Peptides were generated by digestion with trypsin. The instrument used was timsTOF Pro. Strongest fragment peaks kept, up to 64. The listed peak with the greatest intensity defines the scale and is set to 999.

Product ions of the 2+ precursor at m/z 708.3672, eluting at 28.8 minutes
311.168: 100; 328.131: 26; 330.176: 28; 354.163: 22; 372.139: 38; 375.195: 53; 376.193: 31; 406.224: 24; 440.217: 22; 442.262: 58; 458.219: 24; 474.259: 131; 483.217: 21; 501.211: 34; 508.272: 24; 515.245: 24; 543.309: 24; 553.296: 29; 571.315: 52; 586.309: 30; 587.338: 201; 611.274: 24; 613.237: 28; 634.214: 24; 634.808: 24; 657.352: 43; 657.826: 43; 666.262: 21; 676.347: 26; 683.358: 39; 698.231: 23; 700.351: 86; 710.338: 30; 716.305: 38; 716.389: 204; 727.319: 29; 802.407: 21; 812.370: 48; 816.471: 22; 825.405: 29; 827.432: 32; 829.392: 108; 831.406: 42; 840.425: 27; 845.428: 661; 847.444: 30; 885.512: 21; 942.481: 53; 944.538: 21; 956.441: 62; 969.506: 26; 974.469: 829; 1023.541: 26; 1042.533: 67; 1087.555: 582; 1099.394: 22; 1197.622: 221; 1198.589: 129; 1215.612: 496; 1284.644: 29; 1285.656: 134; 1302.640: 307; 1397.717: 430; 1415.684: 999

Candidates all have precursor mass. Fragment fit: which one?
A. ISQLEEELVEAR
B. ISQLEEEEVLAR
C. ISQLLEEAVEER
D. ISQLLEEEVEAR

Final answer: A, ISQLEEELVEAR.

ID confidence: almost certain
Peak identities: b3-H2O = 311.168, y3 = 375.195, b4 = 442.262, int(SQLE) = 458.219, y4 = 474.259, b5-H2O = 553.296, y5 = 587.338, b6 = 700.351, y6 = 716.389, b7-NH3 = 812.370, y7-H2O = 827.432, b7 = 829.392, y7 = 845.428, b8 = 942.481, y8 = 974.469, b9-H2O = 1023.541, y9 = 1087.555, y10-NH3 = 1198.589, y10 = 1215.612, y11-H2O = 1284.644, y11 = 1302.640